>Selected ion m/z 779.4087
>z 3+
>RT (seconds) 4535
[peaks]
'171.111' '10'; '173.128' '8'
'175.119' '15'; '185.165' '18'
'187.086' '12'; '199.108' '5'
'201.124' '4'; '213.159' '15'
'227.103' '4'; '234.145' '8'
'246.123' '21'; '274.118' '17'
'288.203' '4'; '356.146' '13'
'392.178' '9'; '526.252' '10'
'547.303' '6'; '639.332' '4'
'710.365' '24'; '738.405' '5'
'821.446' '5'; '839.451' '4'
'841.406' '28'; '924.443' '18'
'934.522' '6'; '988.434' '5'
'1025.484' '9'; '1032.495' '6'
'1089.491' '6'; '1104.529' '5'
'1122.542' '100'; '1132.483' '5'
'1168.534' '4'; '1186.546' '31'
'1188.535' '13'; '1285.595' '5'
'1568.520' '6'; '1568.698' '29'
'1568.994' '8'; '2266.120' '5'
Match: IVLGPEELTVVPTM[Oxidation]MYC[Carbamidomethyl]VIR, probability 0.95
Mods: oxidation on M14 and carbamidomethylation on C17 | Molecular formula: C104H174N24O30S3 | Monoisotopic mass: 2335.1990 Da | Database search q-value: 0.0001 | Residues the ladder does not order: I1-V2, L3-E7, L8-V10, C17-V18
Labelled peaks:
- y1, 175.119
- a2, 185.165
- b2, 213.159
- y2, 288.203
- int. PEE, 356.146
- y4, 547.303
- y5, 710.365
- b7, 738.405
- y6, 841.406
- y7-CH4SO, 924.443
- b9-H2O, 934.522
- y7, 988.434
- y8, 1089.491
- y9-CH4SO, 1122.542
- y9-H2O, 1168.534
- y9, 1186.546
- y10, 1285.595

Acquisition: The biological material was derived from Schistosoma mansoni. The sample: material: esophageal fragment; time: adult, 45 days after mouse infection. Protein cleavage by trypsin.